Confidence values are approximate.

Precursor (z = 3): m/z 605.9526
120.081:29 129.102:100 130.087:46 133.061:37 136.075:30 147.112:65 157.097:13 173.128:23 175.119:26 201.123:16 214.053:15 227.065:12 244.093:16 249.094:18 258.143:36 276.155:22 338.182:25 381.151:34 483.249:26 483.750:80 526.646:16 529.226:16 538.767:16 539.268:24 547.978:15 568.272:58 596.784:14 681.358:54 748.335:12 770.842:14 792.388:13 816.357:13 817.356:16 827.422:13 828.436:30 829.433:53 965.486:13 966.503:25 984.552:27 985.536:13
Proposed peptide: TM(ox)ADKLTDDQITEYR
Chance of being right: 90%
Alternatives: none in contention
Mods: oxidation on M2
Elemental formula: C75H122N20O30S
Calculated monoisotopic mass: 1814.8356 Da
Mass error: +0.2 ppm
Share of listed intensity explained: 20%
Cleavages seen: 5 of 14
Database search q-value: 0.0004
Residues whose order the peaks leave open: T1-M2, A3-Q10, T12-E13
Assignments:
120.081 29 unassigned
129.102 100 unassigned
130.087 46 unassigned
133.061 37 unassigned
136.075 30 imm Y
147.112 65 unassigned
157.097 13 unassigned
173.128 23 unassigned
175.119 26 y1
201.123 16 unassigned
214.053 15 unassigned
227.065 12 unassigned
244.093 16 unassigned
249.094 18 b2
258.143 36 unassigned
276.155 22 unassigned
338.182 25 y2
381.151 34 unassigned
483.249 26 unassigned
483.750 80 unassigned
526.646 16 unassigned
529.226 16 unassigned
538.767 16 unassigned
539.268 24 unassigned
547.978 15 unassigned
568.272 58 y4
596.784 14 unassigned
681.358 54 y5
748.335 12 unassigned
770.842 14 unassigned
792.388 13 y6-NH3
816.357 13 unassigned
817.356 16 unassigned
827.422 13 unassigned
828.436 30 unassigned
829.433 53 unassigned
965.486 13 unassigned
966.503 25 unassigned
984.552 27 unassigned
985.536 13 unassigned

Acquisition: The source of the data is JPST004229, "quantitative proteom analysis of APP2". Species: Arabidopsis thaliana. The study examines how Rubisco large subunit (RbcL) in Arabidopsis is processed at its N-terminus by chloroplast aminopeptidases (MetAP1C, AMPP2) and the acetyltransferase GNAT7. It asks how disrupting this pathway affects Rubisco assembly, stimulation and stability. This dataset is a quantitative proteome analysis related to AMPP2. Proteolytic enzyme: trypsin. Tandem mass spectra were obtained on Orbitrap Exploris 480 by means of HCD fragmentation.